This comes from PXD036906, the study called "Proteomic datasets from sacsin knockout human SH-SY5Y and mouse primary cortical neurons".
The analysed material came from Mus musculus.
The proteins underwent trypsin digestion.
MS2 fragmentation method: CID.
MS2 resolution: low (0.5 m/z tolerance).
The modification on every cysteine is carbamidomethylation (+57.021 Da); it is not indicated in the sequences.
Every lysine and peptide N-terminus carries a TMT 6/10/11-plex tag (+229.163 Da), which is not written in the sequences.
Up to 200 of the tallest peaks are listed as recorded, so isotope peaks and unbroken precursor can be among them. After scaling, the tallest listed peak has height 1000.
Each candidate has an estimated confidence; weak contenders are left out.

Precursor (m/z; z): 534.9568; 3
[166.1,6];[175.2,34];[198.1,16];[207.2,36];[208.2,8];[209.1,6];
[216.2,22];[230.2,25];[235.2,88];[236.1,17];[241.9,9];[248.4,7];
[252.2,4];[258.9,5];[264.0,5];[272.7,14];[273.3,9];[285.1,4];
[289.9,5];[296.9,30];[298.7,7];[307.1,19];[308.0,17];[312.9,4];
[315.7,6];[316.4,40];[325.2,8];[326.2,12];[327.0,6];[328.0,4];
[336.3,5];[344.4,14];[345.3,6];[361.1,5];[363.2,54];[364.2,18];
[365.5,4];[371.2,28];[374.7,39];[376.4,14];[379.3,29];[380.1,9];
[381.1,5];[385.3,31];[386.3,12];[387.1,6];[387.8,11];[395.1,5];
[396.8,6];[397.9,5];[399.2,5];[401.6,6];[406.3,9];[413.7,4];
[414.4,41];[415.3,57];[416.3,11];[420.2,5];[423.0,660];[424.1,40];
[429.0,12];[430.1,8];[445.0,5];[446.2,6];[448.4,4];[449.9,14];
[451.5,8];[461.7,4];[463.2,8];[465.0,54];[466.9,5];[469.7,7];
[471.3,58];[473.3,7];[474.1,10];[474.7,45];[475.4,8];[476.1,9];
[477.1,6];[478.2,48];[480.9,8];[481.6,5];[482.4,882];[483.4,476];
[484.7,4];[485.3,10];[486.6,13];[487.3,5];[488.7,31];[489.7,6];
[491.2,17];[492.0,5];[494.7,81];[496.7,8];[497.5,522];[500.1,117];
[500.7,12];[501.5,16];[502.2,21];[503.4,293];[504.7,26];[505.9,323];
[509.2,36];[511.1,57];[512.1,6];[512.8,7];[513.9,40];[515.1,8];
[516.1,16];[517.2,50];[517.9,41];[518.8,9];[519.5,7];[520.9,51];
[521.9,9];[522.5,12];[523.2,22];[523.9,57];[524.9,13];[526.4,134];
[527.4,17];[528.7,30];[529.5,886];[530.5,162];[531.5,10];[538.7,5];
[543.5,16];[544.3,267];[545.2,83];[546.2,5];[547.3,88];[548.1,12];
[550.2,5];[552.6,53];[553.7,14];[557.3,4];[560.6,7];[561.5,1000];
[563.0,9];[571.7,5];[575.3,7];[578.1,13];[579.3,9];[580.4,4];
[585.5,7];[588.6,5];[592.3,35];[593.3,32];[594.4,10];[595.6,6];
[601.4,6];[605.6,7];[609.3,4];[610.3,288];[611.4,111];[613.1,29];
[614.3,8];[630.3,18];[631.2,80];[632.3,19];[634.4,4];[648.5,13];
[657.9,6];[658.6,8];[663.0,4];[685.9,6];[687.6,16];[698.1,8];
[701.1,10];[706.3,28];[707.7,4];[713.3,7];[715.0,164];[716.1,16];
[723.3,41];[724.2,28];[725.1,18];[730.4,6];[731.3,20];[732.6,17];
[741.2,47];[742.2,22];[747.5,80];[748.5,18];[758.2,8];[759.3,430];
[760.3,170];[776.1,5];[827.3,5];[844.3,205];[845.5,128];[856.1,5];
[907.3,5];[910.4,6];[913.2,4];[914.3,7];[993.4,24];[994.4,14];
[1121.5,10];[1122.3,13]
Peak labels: {"561.5": "b8++", "482.4": "y4", "423.0": "y7++", "497.5": "b7++", "759.3": "b5", "610.3": "y5", "544.3": "b3", "844.3": "y7", "760.3": "b5 iso1", "715.0": "b11++", "845.5": "y7 iso1", "611.4": "y5 iso1", "545.2": "b3 iso1", "747.5": "y6", "631.2": "b4", "415.3": "b2", "592.3": "y5-H2O", "385.3": "y3", "993.4": "b7", "632.3": "b4 iso1", "748.5": "y6 iso1", "994.4": "b7 iso1", "416.3": "b2 iso1"}
Best candidate: NAESQPHQPPLR, probability 99%
Mods: only the fixed ones; Precursor mass error: +0.5 ppm; Matched intensity: 51%; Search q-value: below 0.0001; Species: Mus musculus; Measured neutral mass: 1601.849 Da; Stretches of unproven order: N1-A2, P10-L11